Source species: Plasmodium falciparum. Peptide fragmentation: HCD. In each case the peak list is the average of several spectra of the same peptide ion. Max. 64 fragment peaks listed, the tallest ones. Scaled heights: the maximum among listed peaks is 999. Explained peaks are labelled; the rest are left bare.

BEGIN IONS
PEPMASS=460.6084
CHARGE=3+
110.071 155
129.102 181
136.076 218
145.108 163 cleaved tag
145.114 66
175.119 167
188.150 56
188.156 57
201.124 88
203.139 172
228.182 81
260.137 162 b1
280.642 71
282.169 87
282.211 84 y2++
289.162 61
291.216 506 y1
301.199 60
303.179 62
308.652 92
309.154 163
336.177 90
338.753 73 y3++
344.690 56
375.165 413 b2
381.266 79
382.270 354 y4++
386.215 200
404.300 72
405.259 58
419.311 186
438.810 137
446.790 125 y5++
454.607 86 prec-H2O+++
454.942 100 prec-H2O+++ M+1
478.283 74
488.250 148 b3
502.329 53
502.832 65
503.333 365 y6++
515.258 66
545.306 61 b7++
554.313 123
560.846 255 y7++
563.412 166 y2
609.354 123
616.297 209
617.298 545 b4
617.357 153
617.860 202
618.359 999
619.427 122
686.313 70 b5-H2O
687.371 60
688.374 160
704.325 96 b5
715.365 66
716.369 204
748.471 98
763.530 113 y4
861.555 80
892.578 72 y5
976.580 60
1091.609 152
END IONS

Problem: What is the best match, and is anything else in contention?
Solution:
1) [iTRAQ4plex]-DDLESIK[iTRAQ4plex]K[iTRAQ4plex] | 0.99

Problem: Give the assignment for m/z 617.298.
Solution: m/z 617.298 represents b4, namely the first 4 residues (DDLE), charge 1+.

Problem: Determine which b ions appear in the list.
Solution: b1, b2, b3, b4, b5 and b7.